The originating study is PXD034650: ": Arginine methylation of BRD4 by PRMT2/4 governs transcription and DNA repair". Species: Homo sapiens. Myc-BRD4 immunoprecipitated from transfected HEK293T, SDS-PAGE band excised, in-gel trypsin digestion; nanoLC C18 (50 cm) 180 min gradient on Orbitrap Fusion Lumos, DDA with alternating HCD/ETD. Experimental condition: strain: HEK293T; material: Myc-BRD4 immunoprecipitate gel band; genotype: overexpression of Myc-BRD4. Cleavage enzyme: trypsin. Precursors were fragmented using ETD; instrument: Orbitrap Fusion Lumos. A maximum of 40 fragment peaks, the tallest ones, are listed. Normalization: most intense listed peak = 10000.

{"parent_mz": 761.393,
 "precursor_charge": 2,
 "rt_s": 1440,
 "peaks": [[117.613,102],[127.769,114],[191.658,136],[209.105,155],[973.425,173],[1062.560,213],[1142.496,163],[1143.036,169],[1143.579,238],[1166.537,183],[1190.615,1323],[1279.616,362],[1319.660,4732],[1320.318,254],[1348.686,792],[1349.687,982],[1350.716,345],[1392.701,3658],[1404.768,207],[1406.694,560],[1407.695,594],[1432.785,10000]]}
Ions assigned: {"1062.560": "z9", "1166.537": "c10", "1190.615": "z10", "1279.616": "c11", "1319.660": "z11", "1392.701": "c12", "1406.694": "z12", "1407.695": "z12+H"}
Possible peptides:
1. VSEQLKC(+57.02)C(+57.02)SGILK, near certain, 99%
Mods: carbamidomethylation on C7 and carbamidomethylation on C8
Molecular formula: C63H112N18O21S2
Cleavages seen: 7 of 12
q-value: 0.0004
Protein: Bromodomain-containing protein 4 (BRD4, O60885)
Residues: 350-362
Protein's organism: Homo sapiens
Residues whose order the peaks leave open: L5-G10